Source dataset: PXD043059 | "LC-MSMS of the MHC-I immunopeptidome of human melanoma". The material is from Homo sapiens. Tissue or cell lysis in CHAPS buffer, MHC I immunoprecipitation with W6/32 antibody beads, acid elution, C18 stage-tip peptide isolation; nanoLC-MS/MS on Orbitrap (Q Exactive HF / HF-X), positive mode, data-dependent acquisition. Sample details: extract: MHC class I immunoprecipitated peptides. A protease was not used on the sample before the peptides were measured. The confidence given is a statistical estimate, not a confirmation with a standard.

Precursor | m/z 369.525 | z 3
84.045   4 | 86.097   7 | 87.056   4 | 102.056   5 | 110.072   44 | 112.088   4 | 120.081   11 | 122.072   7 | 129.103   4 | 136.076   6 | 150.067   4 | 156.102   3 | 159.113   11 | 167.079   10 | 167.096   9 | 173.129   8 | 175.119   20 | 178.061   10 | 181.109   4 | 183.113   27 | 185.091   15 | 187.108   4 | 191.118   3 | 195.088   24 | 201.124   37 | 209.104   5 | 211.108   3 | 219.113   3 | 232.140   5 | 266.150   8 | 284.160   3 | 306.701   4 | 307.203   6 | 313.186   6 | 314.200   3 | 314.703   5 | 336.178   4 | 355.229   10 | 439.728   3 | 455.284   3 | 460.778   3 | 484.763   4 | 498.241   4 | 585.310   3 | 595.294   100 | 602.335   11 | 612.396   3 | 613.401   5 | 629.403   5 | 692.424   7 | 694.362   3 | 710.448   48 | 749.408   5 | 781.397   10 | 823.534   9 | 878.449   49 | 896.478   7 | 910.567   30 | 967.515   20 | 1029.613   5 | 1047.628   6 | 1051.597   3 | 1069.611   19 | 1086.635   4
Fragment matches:
- imm E-H2O, 84.045
- a1+, 102.056
- imm H, 110.072
- imm R-NH3, 112.088
- y1+, 175.119
- a2+, 201.124
- b2-H2O+, 211.108
- y2+, 232.140
- VPS-H2O internal, 266.150
- VPS internal, 284.160
- y8++, 439.728
- y4+, 498.241
- y5+, 595.294
- y6+, 694.362
- y7+, 781.397
- y8+, 878.449
Interpretation: EVPSVPEHGR, probability 99%
Mods: none
Molecular formula: C47H75N15O16
Calculated monoisotopic mass: 1105.5516 Da
Bonds covered: 7 of 9
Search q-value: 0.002
Protein match: Alpha-2-macroglobulin (A2M, P01023)